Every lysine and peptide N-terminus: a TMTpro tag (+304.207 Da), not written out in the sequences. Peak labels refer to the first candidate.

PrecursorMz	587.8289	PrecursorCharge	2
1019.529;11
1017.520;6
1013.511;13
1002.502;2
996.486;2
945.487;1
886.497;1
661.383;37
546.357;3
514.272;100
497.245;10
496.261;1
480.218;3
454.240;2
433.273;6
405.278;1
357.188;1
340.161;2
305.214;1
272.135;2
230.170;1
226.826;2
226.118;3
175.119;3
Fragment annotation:
175.12,y1 +R
514.27,y4 +PQN
433.27,b1 +Q
546.36,b2 +L
661.38,b3 +D
886.50,b5 +PQ
272.14,y2-NH3
496.26,y4-H2O
497.25,y4-NH3
405.28,a1
226.12,int. PQ
340.16,int. PQN
305.21,tag ion
What it could be:
1) QLDPQNR | 0.99
Molecular formula: C43[13C]7H84N14[15N]2O16
Calculated mass: 1173.6427 Da
Error: +0.5 ppm
Bond coverage: 5 of 6
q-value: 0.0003
Observed mass: 1173.643 Da

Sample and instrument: Proteolysis: trypsin. Which instrument? Orbitrap Fusion Lumos.